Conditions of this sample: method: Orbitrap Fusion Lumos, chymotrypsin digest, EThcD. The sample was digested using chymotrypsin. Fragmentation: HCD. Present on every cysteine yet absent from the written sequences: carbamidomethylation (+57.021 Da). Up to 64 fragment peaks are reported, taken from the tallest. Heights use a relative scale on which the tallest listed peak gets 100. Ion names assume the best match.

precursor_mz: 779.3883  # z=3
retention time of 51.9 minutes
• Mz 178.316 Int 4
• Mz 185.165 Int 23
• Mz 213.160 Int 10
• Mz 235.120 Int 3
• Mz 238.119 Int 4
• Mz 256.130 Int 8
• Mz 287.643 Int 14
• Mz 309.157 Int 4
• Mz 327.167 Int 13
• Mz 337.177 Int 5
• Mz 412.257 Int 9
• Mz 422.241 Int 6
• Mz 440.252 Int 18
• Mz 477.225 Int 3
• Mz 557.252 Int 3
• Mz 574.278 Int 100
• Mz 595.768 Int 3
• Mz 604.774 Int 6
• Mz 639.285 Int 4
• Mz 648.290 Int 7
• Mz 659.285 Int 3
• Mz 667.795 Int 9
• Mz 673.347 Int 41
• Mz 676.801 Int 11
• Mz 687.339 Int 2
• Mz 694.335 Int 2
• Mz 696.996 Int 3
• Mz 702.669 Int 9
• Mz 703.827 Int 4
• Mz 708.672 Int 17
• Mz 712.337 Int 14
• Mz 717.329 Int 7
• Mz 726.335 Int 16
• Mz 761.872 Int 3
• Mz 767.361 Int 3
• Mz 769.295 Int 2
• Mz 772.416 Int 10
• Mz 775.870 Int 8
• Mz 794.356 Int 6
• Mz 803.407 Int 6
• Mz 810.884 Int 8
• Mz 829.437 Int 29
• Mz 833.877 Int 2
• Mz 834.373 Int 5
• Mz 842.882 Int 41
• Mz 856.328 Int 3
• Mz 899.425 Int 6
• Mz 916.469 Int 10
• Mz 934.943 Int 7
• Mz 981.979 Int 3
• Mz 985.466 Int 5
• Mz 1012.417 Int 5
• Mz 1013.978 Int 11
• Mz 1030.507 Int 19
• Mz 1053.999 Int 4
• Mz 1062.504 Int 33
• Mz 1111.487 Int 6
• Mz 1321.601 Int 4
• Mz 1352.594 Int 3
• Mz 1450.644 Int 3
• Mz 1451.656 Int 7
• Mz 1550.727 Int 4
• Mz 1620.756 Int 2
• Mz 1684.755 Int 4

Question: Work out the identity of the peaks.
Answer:
477.23: y(4)
574.28: y(5) +P
287.64: y(5)++
673.35: y(6) +V
337.18: y(6)++
772.42: y(7) +V
829.44: y(8) +G
916.47: y(9) +S
1030.51: y(10) +N
1321.60: y(13) +GSM[Oxidation]
1450.64: y(14) +E
794.36: y(15)++ +H
1684.76: y(16) +P
842.88: y(16)++
899.43: y(17)++ +L
934.94: y(18)++ +A
985.47: y(19)++ +T
1013.98: y(20)++ +G
1062.50: y(21)++ +P
708.67: y(21)+++
213.16: b(2) +LV
557.25: y(5)-NH3
1620.76: y(16)-CH4SO
810.88: y(16)-CH4SO++
833.88: y(16)-H2O++
834.37: y(16)-NH3++
981.98: y(20)-CH4SO++
1054.00: y(21)-NH3++
185.17: a(2)
235.12: int. PH
238.12: int. PGT-H2O
256.13: int. PGT
327.17: int. PGTA
440.25: int. PGTAL

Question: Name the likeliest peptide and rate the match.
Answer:
1) LVPGTALPHEGSM[Oxidation]NSGVVPACAR, 99%